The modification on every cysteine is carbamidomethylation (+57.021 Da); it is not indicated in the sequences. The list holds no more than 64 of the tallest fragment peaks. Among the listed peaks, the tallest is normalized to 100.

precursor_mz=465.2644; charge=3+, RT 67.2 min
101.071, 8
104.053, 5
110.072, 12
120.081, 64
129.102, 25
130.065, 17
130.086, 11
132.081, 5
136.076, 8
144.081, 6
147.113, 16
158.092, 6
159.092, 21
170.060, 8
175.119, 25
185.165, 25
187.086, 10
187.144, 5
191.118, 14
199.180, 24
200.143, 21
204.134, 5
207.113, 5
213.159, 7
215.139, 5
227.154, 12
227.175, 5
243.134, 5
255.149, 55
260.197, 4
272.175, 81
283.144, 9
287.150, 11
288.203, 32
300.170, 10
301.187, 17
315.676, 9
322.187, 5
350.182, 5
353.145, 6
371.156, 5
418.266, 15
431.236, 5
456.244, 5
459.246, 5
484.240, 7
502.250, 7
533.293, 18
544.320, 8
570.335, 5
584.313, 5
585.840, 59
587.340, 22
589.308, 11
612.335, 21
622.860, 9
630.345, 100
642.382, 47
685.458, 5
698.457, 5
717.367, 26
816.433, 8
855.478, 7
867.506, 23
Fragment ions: 147.113 = y1 +K, 204.134 = y2 +G, 301.187 = y3 +P, 584.313 = y10++, 227.175 = b2 +IL, 129.102 = y1-H2O, 130.086 = y1-NH3, 199.180 = a2, 104.053 = imm M, 110.072 = imm H
Peptide: ILDKIEHMLPGK
Certainty: high, 90%
Mods: none; Elemental formula: C63H108N16O17S; Calculated mass: 1392.7799 Da; Matched intensity: 12%; Backbone bonds with an ion: 4 of 11; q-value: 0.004; Protein's organism: Dicentrarchus labrax; Residues whose order the peaks leave open: D3-L9

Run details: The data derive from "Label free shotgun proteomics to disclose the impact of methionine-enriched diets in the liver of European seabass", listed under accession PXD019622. The specimen is from Dicentrarchus labrax. Sample details: material: liver; time: 85 days of feeding. Cleavage enzyme: trypsin. Instrument | Q Exactive.